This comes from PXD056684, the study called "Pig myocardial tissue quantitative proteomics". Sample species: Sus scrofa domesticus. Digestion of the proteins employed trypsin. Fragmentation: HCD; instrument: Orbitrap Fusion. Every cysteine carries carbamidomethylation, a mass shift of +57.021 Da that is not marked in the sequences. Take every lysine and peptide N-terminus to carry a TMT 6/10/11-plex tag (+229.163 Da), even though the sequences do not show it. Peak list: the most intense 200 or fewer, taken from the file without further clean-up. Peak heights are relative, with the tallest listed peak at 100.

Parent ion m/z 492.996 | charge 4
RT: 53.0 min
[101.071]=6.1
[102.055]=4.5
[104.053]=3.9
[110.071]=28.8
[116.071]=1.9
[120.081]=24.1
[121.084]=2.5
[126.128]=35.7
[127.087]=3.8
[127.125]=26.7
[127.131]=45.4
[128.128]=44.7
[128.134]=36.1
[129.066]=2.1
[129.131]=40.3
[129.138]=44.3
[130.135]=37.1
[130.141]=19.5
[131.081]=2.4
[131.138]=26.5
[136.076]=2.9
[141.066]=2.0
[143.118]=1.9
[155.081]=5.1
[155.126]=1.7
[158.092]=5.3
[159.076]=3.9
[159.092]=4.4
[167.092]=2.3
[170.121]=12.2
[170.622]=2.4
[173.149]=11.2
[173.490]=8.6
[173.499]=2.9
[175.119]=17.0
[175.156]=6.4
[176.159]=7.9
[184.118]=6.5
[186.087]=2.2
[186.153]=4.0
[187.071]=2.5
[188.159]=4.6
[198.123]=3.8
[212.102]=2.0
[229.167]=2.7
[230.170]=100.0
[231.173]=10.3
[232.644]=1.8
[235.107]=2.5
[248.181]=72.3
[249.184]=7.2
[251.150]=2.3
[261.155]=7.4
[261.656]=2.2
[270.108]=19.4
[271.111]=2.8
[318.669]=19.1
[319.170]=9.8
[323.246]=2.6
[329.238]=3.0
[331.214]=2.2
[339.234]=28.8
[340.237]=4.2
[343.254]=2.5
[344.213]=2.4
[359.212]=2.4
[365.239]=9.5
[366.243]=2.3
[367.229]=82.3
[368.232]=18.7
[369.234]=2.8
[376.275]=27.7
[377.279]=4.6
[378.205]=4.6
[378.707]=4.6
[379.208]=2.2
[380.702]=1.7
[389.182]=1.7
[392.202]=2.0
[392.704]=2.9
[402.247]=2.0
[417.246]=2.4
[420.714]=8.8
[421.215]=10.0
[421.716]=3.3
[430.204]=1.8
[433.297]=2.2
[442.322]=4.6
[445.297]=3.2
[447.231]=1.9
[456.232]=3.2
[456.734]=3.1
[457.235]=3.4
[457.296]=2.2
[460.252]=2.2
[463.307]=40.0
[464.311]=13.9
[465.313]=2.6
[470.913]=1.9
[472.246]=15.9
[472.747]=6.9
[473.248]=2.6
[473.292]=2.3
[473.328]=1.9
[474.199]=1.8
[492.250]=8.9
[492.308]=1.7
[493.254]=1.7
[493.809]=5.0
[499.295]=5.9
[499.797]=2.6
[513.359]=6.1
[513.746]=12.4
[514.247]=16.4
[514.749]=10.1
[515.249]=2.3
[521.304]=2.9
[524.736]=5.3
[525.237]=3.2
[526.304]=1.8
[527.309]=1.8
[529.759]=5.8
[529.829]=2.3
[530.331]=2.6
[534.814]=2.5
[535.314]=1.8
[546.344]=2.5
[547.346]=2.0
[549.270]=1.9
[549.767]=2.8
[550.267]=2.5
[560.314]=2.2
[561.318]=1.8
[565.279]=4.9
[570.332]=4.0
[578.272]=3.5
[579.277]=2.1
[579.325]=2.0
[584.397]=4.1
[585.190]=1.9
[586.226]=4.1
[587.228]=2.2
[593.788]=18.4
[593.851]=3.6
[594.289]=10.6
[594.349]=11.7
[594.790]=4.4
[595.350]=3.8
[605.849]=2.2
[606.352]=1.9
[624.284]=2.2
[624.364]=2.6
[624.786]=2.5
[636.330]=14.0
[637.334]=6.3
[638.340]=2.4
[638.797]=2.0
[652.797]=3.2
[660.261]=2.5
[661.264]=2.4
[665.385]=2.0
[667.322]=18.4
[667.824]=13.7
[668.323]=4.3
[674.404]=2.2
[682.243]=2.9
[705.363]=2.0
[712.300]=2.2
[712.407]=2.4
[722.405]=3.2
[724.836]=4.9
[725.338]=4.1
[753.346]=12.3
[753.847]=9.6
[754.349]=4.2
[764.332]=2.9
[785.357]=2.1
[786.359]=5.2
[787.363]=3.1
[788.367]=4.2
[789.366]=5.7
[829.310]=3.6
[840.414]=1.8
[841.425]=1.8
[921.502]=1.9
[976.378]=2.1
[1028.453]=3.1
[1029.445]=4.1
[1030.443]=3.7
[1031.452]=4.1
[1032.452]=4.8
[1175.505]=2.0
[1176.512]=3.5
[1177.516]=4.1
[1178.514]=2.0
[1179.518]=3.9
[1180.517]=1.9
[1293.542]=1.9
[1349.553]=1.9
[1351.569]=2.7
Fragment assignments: 376.275 y1; 463.307 y2; 594.349 y3; 665.385 y4; 722.405 y5; 921.502 y7; 529.759 y8^2+; 565.279 y9^2+; 593.788 y10^2+; 667.322 y11^2+; 724.836 y12^2+; 753.346 y13^2+; 367.229 b1; 184.118 b1^2+; 232.644 b2^2+; 521.304 b3; 261.155 b3^2+; 636.330 b4; 318.669 b4^2+; 392.202 b5^2+; 840.414 b6; 420.714 b6^2+; 456.232 b7^2+; 524.736 b8^2+; 624.284 b10^2+; 652.797 b11^2+; 445.297 y2-H2O; 447.231 b7-H2O^2+; 339.234 a1; 127.087 int. PG-CO; 129.066 int. GA; 155.081 int. PG; 158.092 int. QG-CO; 186.087 int. QG; 270.108 int. PGD; 474.199 int. PGDFG; 101.071 imm. Q; 104.053 imm. M; 110.071 imm. H; 120.081 imm. F; 230.170 intact tag; 126.128 reporter; 127.125 reporter; 127.131 reporter; 128.128 reporter; 128.134 reporter; 129.131 reporter; 129.138 reporter; 130.135 reporter; 130.141 reporter; 131.138 reporter; 121.084 imm. F iso1; 231.173 intact tag iso1; 261.656 b3^2+ iso1; 271.111 int. PGD iso1; 319.170 b4^2+ iso1; 340.237 a1 iso1; 368.232 b1 iso1; 369.234 b1 iso2; 377.279 y1 iso1; 456.734 b7^2+ iso1; 457.235 b7^2+ iso2; 464.311 y2 iso1; 465.313 y2 iso2; 525.237 b8^2+ iso1; 594.289 y10^2+ iso1; 594.790 y10^2+ iso2; 595.350 y3 iso1; 624.786 b10^2+ iso1; 637.334 b4 iso1; 638.340 b4 iso2; 667.824 y11^2+ iso1; 668.323 y11^2+ iso2; 725.338 y12^2+ iso1; 753.847 y13^2+ iso1; 754.349 y13^2+ iso2; 841.425 b6 iso1
Call: HPGDFGADAQGAMSK with a sodium ion in place of a proton (+21.982 Da); the site is not settled
Confidence: good
Observed mass: 1967.955 Da